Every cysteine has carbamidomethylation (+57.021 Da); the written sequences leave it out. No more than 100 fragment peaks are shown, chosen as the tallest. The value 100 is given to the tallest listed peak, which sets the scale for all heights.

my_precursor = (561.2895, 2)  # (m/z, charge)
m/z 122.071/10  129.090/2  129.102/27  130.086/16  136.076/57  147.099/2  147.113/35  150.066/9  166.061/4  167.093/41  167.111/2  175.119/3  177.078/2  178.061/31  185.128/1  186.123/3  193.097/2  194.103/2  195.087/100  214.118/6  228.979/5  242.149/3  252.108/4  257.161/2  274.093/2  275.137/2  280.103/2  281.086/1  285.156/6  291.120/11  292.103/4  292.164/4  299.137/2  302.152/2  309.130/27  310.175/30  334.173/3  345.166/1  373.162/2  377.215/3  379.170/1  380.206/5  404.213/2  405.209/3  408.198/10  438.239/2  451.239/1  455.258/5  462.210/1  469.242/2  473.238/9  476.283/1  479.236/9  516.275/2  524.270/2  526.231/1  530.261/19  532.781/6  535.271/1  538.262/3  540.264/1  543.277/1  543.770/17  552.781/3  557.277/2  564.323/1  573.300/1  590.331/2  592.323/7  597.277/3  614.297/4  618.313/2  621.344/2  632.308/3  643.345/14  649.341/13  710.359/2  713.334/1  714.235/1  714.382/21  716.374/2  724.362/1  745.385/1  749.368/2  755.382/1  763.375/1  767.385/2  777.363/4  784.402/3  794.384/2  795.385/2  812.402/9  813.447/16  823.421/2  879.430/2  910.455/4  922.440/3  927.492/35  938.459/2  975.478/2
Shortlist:
1. GHNVALGYYK	very high
Modified residues: none; Error: -1.9 ppm; Bond coverage: 9 of 9; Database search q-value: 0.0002; Neutral mass: 1120.564 Da; Residues the ladder does not order: none
Fragment annotation:
- 129.102: y1-H2O
- 130.086: y1-NH3
- 136.076: imm Y
- 147.113: y1
- 167.093: a2
- 177.078: b2-H2O
- 185.128: internal-AL
- 186.123: internal-NV-CO
- 195.087: b2
- 214.118: internal-NV
- 242.149: internal-ALG
- 252.108: internal-HN
- 285.156: internal-NVA
- 291.120: b3-H2O
- 292.103: b3-NH3
- 292.164: y2-H2O
- 309.130: b3
- 310.175: y2
- 334.173: internal-LGY
- 380.206: a4
- 408.198: b4
- 451.239: a5
- 462.210: b5-NH3
- 473.238: y3
- 479.236: b5
- 524.270: y9-NH3++
- 530.261: y4
- 532.781: y9++
- 552.781: parent-NH3++
- 564.323: a6
- 592.323: b6
- 621.344: a7
- 632.308: b7-NH3
- 643.345: y5
- 649.341: b7
- 714.382: y6
- 795.385: b8-NH3
- 812.402: b8
- 813.447: y7
- 927.492: y8

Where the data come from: Sample details: organism: Metallosphaera javensis and Candidatus Micrarchaeota ARM-1; material: whole cells; treatment: co-culture with symbiont ARM-1. Digestion: trypsin. Fragmentation by HCD; spectra measured on Orbitrap Exploris 480.